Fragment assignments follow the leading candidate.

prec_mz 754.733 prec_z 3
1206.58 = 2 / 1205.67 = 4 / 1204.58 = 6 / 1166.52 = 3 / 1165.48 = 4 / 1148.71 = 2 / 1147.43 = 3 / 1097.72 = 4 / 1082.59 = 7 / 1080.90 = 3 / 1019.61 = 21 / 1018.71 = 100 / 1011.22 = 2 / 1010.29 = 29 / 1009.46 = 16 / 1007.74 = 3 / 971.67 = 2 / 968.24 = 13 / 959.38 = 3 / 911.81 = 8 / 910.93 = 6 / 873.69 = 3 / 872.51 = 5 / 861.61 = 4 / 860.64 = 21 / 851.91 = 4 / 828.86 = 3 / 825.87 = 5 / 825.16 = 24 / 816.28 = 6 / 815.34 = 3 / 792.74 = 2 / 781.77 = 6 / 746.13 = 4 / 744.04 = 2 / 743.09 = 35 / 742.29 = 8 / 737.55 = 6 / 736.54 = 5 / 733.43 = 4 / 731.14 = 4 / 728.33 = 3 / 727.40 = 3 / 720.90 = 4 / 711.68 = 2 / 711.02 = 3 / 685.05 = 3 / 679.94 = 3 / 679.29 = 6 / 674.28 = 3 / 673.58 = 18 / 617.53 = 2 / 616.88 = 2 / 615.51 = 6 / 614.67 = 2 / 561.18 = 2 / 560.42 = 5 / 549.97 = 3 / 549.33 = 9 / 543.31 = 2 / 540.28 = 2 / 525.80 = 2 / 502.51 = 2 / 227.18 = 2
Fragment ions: [(227.18, "b2"), (543.31, "b5"), (549.33, "y11^2+"), (615.51, "y6"), (728.33, "y7"), (746.13, "y14^2+"), (825.16, "y16^2+"), (860.64, "y17^2+"), (872.51, "y9"), (873.69, "y9 isotope"), (910.93, "y18^2+"), (968.24, "y19^2+"), (1009.46, "y20-H2O^2+"), (1018.71, "y20^2+"), (1097.72, "y11"), (1165.48, "b11"), (1166.52, "b11 isotope")]
Suggested sequence: LITNTASAEELPQSGLINGVGR with a sodium ion in place of a proton (+21.982 Da); the site is not settled
Certainty: strong
Alternative assignments: -
Protein: Laccase (M408DRAFT_327727, A0A0C3ASH0); Residues: 188-209; Measured neutral mass: 2261.177 Da

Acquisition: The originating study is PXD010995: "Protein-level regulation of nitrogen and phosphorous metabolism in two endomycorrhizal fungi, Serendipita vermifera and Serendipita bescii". Sample origin: Serendipita vermifera MAFF 305830. The sample: method: 2D LC-MS/MS, LTQ Orbitrap. The proteins were cleaved with trypsin. Low-resolution MS/MS; allow 0.5 m/z on fragment masses.